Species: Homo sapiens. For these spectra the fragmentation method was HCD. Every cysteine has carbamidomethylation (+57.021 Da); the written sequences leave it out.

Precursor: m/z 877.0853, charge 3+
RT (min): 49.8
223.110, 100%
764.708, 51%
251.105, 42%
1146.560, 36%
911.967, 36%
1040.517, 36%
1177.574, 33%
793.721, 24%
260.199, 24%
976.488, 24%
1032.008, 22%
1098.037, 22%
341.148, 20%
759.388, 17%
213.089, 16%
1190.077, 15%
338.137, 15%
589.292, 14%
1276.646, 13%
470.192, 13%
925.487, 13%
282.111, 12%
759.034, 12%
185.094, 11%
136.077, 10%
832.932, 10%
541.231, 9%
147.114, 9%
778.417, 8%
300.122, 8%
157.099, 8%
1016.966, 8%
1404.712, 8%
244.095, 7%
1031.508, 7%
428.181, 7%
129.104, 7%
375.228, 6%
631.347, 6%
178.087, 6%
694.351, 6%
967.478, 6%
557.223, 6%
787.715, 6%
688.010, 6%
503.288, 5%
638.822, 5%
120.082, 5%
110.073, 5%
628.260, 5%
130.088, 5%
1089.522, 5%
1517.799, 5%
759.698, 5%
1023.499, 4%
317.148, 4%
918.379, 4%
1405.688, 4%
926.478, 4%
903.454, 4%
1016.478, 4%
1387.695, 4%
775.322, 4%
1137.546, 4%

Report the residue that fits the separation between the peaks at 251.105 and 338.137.
Between the peaks lies a gap of 87.032, matching serine (S), for which the residue mass is 87.032.

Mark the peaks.
147.114 is y1 | 260.199 is y2 | 375.228 is y3 | 503.288 is y4 | 631.347 is y5 | 778.417 is y6 | 925.487 is y7 | 1040.517 is y8 | 1177.574 is y9 | 589.292 is y9²⁺ | 1276.646 is y10 | 638.822 is y10²⁺ | 1404.712 is y11 | 1517.799 is y12 | 832.932 is y13²⁺ | 911.967 is y15²⁺ | 976.488 is y16²⁺ | 1098.037 is y18²⁺ | 1146.560 is y19²⁺ | 764.708 is y19³⁺ | 1190.077 is y20²⁺ | 793.721 is y20³⁺ | 251.105 is b2 | 338.137 is b3 | 129.104 is y1-H2O | 130.088 is y1-NH3 | 1023.499 is y8-NH3 | 694.351 is y11-NH3²⁺ | 903.454 is y15-NH3²⁺ | 967.478 is y16-H2O²⁺ | 1031.508 is y17-H2O²⁺ | 1032.008 is y17-NH3²⁺ | 1089.522 is y18-NH3²⁺ | 1137.546 is y19-H2O²⁺ | 223.110 is a2 | 157.099 is internal SP-CO | 185.094 is internal SP | 213.089 is internal PD | 244.095 is internal DQ | 282.111 is internal SPD-H2O | 300.122 is internal SPD | 341.148 is internal PDQ | 428.181 is internal SPDQ | 470.192 is internal PDQE | 541.231 is internal PDQEA | 628.260 is internal PDQEAS | 110.073 is immonium H | 120.082 is immonium F | 136.077 is immonium Y

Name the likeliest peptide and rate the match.
SYSPDQEASFLQVHDFFQQDLK
Est. probability: 99%